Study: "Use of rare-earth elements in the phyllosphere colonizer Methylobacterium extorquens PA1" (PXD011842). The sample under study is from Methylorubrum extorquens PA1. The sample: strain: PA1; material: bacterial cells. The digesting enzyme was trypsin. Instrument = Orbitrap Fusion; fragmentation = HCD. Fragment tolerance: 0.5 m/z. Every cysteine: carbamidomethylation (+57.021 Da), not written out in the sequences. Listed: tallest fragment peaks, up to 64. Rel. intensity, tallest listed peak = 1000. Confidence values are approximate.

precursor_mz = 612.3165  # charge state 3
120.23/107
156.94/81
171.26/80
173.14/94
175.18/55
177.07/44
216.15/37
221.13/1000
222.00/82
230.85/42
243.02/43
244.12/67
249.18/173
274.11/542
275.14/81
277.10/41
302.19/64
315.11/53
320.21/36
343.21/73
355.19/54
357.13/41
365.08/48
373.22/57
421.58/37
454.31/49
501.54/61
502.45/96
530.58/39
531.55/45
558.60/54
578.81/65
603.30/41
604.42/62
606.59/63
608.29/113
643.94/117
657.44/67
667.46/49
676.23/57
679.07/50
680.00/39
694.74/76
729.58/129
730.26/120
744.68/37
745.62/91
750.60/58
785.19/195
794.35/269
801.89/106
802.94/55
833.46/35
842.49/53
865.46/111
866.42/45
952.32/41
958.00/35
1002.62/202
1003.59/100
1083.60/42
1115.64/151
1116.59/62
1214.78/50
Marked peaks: {"y1": 175.18, "y2": 274.11, "y4": 502.45, "y6": 750.60, "y7": 865.46, "y8": 1002.62, "y9": 1115.64, "y9++": 558.60, "y10": 1214.78, "y12++": 679.07, "y13++": 729.58, "y14++": 794.35, "b2": 249.18, "b8": 833.46, "b12++": 667.46, "y14-H2O++": 785.19, "a2": 221.13, "immonium F": 120.23, "y7 isotope": 866.42, "y8 isotope": 1003.59, "y9 isotope": 1116.59}
Possible identities: {"TFETAAVLHDFTLDVR": "99%"}
Formula: C83H127N21O26
Explained intensity: 57%
Bonds covered: 11 of 15
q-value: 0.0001
Measured neutral mass: 1833.928 Da
Residues the ladder does not order: T1-F2, F11-T12, L13-D14